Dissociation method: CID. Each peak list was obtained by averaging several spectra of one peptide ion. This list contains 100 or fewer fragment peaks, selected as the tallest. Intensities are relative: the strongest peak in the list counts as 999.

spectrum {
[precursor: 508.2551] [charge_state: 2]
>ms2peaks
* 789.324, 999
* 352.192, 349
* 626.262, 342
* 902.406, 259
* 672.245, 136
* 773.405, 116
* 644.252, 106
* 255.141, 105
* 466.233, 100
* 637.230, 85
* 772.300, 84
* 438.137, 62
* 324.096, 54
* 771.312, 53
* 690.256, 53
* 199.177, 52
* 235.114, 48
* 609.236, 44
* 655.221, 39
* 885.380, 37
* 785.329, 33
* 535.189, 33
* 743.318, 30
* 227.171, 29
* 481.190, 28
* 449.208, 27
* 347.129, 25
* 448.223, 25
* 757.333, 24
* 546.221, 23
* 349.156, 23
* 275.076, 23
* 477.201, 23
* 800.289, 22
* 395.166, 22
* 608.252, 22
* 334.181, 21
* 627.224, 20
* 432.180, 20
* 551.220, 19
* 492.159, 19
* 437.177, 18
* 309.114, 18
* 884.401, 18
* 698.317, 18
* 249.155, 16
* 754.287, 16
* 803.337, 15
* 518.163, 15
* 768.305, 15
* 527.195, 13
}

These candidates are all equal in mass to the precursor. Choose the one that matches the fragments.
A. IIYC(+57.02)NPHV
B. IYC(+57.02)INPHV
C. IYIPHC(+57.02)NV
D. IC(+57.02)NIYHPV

Candidate A, IIYC(+57.02)NPHV. In terms of matched b and y ions, the counts are 8 for A, 5 for B, 2 for C and 2 for D.

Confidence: 99%
Explained peaks: {"a2": 199.177, "b2": 227.171, "int(PH)": 235.114, "y2": 255.141, "int(C(+57.02)N)": 275.076, "int(YC(+57.02))": 324.096, "y3-H2O": 334.181, "int(NPH)": 349.156, "y3": 352.192, "y6++": 395.166, "int(IYC(+57.02))": 437.177, "int(YC(+57.02)N)": 438.137, "y4-H2O": 448.223, "y4-NH3": 449.208, "y4": 466.233, "int(YC(+57.02)NP)": 535.189, "int(IYC(+57.02)N)": 551.220, "y5-NH3": 609.236, "y5": 626.262, "y6-NH3": 772.300, "y6": 789.324, "y7-NH3": 885.380, "y7": 902.406}